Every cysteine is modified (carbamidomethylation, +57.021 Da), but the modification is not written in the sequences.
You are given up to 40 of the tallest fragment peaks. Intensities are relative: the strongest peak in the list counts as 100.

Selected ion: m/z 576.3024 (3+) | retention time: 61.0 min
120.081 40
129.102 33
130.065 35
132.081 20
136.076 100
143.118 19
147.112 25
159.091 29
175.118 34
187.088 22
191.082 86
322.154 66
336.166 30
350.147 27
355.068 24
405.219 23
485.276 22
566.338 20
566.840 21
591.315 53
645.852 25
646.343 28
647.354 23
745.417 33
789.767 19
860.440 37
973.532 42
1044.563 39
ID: YWPVHAIDVGTALER
Conf.: 99%
Other possibilities: none found
Modifications: none | Elemental formula: C80H119N21O22 | Matched intensity: 50% | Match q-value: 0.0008 | Neutral mass: 1725.885 Da
Assigned peaks: 136.076 -> imm(Y); 159.091 -> imm(W); 175.118 -> y1; 322.154 -> a2; 350.147 -> b2; 591.315 -> y11 2+; 646.343 -> y6; 745.417 -> y7; 860.440 -> y8; 973.532 -> y9; 1044.563 -> y10

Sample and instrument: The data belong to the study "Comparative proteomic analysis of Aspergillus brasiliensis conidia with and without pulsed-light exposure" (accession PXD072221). This one is from Aspergillus brasiliensis CBS 101740. Conditions of this sample: strain: CBS 101740; material: conidia; treatment: untreated control; dose: 0 J/cm2. Enzyme: trypsin. MS/MS acquired on Q Exactive HF.